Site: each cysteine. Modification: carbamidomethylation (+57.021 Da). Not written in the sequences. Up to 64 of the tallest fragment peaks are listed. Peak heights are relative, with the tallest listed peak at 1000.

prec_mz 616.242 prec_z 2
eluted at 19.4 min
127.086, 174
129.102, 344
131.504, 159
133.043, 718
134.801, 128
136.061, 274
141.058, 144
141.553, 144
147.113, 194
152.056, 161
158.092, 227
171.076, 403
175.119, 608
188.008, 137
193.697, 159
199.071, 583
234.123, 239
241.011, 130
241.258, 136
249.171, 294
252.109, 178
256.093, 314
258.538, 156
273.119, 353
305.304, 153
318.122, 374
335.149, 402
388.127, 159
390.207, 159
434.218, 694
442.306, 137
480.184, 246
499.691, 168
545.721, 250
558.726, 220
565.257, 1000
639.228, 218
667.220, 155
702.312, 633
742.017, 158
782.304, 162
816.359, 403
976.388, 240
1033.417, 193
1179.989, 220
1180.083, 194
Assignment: [Delta:H(2)C(2)]-DGGCNHMVCR
P(correct): 90%
Alternatives: -
Mods: an acetaldehyde adduct on the N-terminus
Intensity explained: 61%
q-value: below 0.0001
From protein: E3 ubiquitin-protein ligase ARIH1 (ARIH1, Q9Y4X5)
Location: 354-363
Species: Homo sapiens
Precursor neutral mass: 1230.469 Da
Order not fixed by the main ion series: none
Identified fragments:
127.086, 174 (n/a)
129.102, 344 (n/a)
131.504, 159 (n/a)
133.043, 718 (Imm-C(cam))
134.801, 128 (n/a)
136.061, 274 (n/a)
141.058, 144 (n/a)
141.553, 144 (n/a)
147.113, 194 (n/a)
152.056, 161 (n/a)
158.092, 227 (y1-NH3+)
171.076, 403 (a2+)
175.119, 608 (y1+)
188.008, 137 (n/a)
193.697, 159 (n/a)
199.071, 583 (b2+)
234.123, 239 (n/a)
241.011, 130 (n/a)
241.258, 136 (n/a)
249.171, 294 (n/a)
252.109, 178 (NH internal)
256.093, 314 (b3+)
258.538, 156 (n/a)
273.119, 353 (n/a)
305.304, 153 (n/a)
318.122, 374 (y2-NH3+)
335.149, 402 (y2+)
388.127, 159 (n/a)
390.207, 159 (n/a)
434.218, 694 (y3+)
442.306, 137 (n/a)
480.184, 246 (y7-NH3++)
499.691, 168 (n/a)
545.721, 250 (y9++)
558.726, 220 (n/a)
565.257, 1000 (y4+)
639.228, 218 (a6+)
667.220, 155 (b6+)
702.312, 633 (y5+)
742.017, 158 (n/a)
782.304, 162 (n/a)
816.359, 403 (y6+)
976.388, 240 (y7+)
1033.417, 193 (y8+)
1179.989, 220 (n/a)
1180.083, 194 (n/a)

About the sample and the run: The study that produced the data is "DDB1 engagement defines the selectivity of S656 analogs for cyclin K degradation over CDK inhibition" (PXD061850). Sample species: Homo sapiens. Recorded for this sample: strain: OCI-AML5; material: cells. Cleaved with trypsin. The instrument in this experiment was Q Exactive HF; ions were fragmented by HCD.